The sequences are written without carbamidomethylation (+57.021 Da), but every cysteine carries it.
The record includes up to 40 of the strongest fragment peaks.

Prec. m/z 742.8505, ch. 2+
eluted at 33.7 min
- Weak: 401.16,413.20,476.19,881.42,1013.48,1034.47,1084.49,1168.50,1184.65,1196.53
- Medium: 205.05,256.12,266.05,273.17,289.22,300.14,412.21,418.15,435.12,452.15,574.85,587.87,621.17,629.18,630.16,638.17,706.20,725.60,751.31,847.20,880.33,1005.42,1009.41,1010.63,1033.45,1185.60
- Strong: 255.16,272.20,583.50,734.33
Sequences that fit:
  GFDREEIWYNR, 99%
PTMs: none | Elemental formula: C67H93N19O20 | Calculated mass: 1483.6844 Da | Precursor mass error: +1.4 ppm | Share of listed intensity explained: 44% | Bonds covered: 8 of 10 | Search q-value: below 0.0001 | From protein: Adapter protein MecA 1 (mecA, P37958) | Order not shown by the fragments: G1-F2, N10-R11
Peak annotations:
289.22	y2
452.15	y3
638.17	y4
751.31	y5
880.33	y6
1009.41	y7
583.50	y8++
205.05	b2
476.19	b4
847.20	b7
1033.45	b8
1196.53	b9
435.12	y3-NH3
621.17	y4-NH3
706.20	a6
1005.42	a8
1168.50	a9
881.42	y6 iso1
1034.47	b8 iso1

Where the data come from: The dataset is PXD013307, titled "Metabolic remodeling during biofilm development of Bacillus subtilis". The sample comes from Bacillus subtilis subsp. subtilis NCIB 3610 = ATCC 6051 = DSM 10. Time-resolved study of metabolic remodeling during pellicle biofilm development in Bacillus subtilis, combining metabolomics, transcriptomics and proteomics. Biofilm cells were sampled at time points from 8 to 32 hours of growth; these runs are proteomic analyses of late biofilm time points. Proteins were cut into peptides with trypsin. Fragmentation: HCD. Expect fragment mass errors of up to 0.5 m/z.